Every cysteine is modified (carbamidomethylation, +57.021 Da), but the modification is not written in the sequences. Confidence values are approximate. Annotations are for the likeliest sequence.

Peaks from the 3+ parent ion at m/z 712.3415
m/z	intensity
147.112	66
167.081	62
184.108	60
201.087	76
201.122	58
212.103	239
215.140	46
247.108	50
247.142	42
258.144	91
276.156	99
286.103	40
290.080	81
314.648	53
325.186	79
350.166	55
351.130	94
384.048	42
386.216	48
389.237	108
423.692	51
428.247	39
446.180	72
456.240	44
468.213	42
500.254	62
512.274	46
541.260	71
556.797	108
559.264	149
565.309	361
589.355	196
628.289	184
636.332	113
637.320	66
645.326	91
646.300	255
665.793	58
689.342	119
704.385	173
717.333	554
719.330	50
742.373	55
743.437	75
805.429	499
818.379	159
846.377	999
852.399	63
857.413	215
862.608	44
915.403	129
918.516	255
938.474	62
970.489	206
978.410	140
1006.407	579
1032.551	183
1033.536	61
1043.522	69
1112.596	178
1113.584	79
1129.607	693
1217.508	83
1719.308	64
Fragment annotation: 147.112 [y1], 184.108 [internal-PN-28], 201.087 [internal-AE], 201.122 [internal-LS], 212.103 [internal-PN], 215.140 [internal-LT], 258.144 [y2-18], 276.156 [y2], 290.080 [internal-CE], 314.648 [b5-18(2+)], 325.186 [internal-PNL], 350.166 [b6-18(2+)], 389.237 [y3], 423.692 [b7(2+)], 446.180 [b3], 541.260 [b4-18], 556.797 [y10-17(2+)], 559.264 [b4], 565.309 [y10(2+)], 589.355 [y5], 628.289 [b5-18], 645.326 [y11(2+)], 646.300 [b5], 665.793 [b11(2+)], 689.342 [a6], 704.385 [y6], 717.333 [b6], 805.429 [y7], 818.379 [a7], 846.377 [b7], 918.516 [y8], 978.410 [a8], 1006.407 [b8], 1032.551 [y9], 1112.596 [y10-17], 1129.607 [y10], 1217.508 [b10]
Interpretation: RCELSAECPNLTDSLLEK
Conf.: almost certain
Elemental formula: C87H147N25O33S2 | Bonds covered: 14 of 17 | Source protein: Beta-crystallin B3 (Crybb3, Q9JJU9) | Protein positions: 38-55 | Species: Mus musculus | Precursor neutral mass: 2134.003 Da

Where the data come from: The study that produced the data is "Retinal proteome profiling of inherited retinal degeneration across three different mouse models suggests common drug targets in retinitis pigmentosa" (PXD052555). The sample was taken from Mus musculus. Retinal proteomes of inherited retinal degeneration mouse models were compared with age- and sex-matched wild-type mice to find shared disease pathways and possible drug targets in retinitis pigmentosa. This set holds the rd10 cohort reared in darkness to postnatal day 28, then moved to cyclic light and sampled at postnatal day 38, with 6 rd10 and 6 wild-type retinas analysed by data-dependent acquisition. Conditions of this sample: material: retina; genotype: wild type; health: healthy; time: postnatal day 38; setting: dark rearing to postnatal day 28, then cyclic light rearing for 9 days; sex: male. Digest: trypsin. The instrument was Q Exactive, and the fragmentation method was HCD.